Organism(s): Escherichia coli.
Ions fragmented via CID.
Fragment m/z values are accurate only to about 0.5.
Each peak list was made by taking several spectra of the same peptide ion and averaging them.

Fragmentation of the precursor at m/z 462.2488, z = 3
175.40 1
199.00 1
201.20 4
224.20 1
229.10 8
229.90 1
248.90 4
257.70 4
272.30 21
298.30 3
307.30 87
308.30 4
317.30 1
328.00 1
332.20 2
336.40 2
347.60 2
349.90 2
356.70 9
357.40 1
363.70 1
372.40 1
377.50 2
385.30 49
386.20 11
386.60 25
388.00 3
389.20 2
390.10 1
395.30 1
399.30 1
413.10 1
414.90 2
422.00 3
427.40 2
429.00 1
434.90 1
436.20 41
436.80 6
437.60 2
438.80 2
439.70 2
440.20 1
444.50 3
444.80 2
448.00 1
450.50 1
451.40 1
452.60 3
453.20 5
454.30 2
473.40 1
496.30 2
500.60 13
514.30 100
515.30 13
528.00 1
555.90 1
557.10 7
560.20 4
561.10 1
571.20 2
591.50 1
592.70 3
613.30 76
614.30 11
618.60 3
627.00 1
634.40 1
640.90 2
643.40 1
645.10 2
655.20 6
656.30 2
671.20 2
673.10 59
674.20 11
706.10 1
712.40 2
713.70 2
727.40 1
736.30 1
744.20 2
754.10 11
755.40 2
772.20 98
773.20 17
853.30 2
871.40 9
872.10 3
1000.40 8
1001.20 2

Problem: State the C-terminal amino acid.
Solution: It is arginine (R).

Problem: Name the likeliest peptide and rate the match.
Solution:
  VTDEDLVVEIPR (prob. 99%)

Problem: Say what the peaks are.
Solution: 201.20 (b2), 257.70 (y4++), 272.30 (y2), 307.30 (y5++), 356.70 (y6++), 385.30 (y3), 386.20 (y3 13C), 386.60 (b7++), 436.20 (b8++), 496.30 (y4-H2O), 500.60 (b9++), 514.30 (y4), 515.30 (y4 13C), 560.20 (b5), 561.10 (b5 13C), 592.70 (y10++), 613.30 (y5), 614.30 (y5 13C), 655.20 (b6-H2O), 656.30 (b6-H2O 13C), 673.10 (b6), 674.20 (b6 13C), 712.40 (y6), 772.20 (b7), 773.20 (b7 13C), 871.40 (b8), 1000.40 (b9)

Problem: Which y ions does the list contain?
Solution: y2, y3, y4, y5, y6 and y10.

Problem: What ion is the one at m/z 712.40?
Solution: Assignment for m/z 712.40: y6, i.e. the last 6 residues (VVEIPR), charge 1+.